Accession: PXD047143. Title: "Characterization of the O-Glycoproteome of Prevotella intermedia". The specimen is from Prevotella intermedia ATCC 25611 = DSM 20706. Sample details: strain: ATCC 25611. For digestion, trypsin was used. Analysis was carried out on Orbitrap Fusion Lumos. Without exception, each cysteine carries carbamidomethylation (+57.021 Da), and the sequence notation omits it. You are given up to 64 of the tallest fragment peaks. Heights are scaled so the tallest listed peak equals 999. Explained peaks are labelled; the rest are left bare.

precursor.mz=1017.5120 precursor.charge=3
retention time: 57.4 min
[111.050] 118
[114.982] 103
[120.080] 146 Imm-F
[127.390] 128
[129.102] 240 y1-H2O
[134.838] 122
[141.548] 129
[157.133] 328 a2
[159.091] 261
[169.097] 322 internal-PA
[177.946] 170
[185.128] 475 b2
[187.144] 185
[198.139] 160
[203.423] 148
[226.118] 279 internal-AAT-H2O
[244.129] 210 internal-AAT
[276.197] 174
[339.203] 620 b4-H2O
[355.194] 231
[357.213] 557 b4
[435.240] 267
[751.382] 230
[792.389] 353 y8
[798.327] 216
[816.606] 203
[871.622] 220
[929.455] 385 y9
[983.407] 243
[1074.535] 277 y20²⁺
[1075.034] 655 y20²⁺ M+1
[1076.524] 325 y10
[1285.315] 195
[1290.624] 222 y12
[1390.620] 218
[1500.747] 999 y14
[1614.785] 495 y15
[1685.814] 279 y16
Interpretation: IAATLSSTGTPAFFANPLDVFHGDLGAMTK
Confidence: probable, 90%
PTMs: none
Chemical formula: C138H212N34O42S
Backbone bonds with an ion: 10 of 29
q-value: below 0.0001
Precursor neutral mass: 3049.514 Da